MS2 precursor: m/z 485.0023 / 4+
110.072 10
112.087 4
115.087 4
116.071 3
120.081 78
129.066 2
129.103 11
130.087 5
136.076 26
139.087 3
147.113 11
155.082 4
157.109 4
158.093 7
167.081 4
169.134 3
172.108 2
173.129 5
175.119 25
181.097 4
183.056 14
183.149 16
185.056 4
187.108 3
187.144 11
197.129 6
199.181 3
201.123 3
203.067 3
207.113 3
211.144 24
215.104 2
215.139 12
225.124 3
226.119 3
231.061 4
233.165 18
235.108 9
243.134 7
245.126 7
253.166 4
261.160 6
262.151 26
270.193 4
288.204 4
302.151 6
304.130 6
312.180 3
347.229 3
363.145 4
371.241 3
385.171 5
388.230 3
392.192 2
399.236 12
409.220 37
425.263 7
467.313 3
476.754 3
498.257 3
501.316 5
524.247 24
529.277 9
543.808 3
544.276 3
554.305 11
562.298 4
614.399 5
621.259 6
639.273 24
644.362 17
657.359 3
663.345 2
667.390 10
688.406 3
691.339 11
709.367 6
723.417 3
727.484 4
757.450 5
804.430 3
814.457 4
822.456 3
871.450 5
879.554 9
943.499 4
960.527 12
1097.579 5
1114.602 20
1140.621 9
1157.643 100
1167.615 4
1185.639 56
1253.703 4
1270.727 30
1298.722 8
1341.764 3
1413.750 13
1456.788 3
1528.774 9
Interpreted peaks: 1157.643 is a10; 120.081 is imm F; 1185.639 is b10; 409.220 is y3; 1270.727 is a11; 136.076 is imm Y; 262.151 is y2; 175.119 is y1; 524.247 is y4; 639.273 is y5; 1114.602 is b9; 1413.750 is b12; 399.236 is b3; 960.527 is b7; 215.139 is internal LE-CO; 691.339 is b5; 1528.774 is b13; 235.108 is internal FS; 1298.722 is b11; 243.134 is internal LE; 158.093 is y1-NH3; 245.126 is y2-NH3; 621.259 is y5-H2O; 1097.579 is b9-NH3; 562.298 is b4; 943.499 is b7-NH3; 112.087 is imm R-NH3; 157.109 is y1-H2O; 253.166 is b2-NH3; 270.193 is b2; 155.082 is internal PG; 231.061 is internal DD; 226.119 is internal PGA; 371.241 is a3; 804.430 is b6; 203.067 is internal DD-CO; 207.113 is internal FS-CO; 225.124 is internal LE-H2O; 129.066 is internal GA; 392.192 is y3-NH3; 663.345 is a5
Rank 1: RLEYELRPGALDDFSR (near certain, 99%)
Modified residues: none
Formula: C85H133N25O27
Precursor error: -0.1 ppm
Backbone bonds with an ion: 13 of 15
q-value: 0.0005
Precursor neutral mass: 1935.980 Da
Residues whose order the peaks leave open: R1-L2, P8-G9

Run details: The study covers Spodoptera frugiperda and Trichoplusia ni. The sample: strain: Sf21; material: cells; extract: tryptic peptides, high pH reversed-phase prefractionated; method: MaxQuant Andromeda peak list, HCD FTMS. Digest: trypsin. Where isotope peaks gave a fragment's charge, it was converted to its singly charged m/z.